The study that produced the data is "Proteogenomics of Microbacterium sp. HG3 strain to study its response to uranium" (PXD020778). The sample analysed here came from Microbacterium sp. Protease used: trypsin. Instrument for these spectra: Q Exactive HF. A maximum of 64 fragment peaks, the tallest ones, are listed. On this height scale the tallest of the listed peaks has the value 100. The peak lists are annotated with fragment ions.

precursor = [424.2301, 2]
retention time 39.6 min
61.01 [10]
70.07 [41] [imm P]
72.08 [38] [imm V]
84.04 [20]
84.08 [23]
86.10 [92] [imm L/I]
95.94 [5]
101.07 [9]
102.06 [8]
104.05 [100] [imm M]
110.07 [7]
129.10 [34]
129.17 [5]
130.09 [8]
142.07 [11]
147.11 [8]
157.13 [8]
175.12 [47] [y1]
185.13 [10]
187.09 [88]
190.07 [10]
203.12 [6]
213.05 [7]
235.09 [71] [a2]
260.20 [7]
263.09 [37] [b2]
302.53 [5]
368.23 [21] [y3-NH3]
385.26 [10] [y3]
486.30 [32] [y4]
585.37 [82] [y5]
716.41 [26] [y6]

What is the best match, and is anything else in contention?
MMVTPLR (0.99)

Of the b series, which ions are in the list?
b2.

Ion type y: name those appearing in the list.
y1, y3, y4, y5 and y6.

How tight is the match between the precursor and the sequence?
With a calculated m/z of 424.2301, the error comes to +0.1 ppm.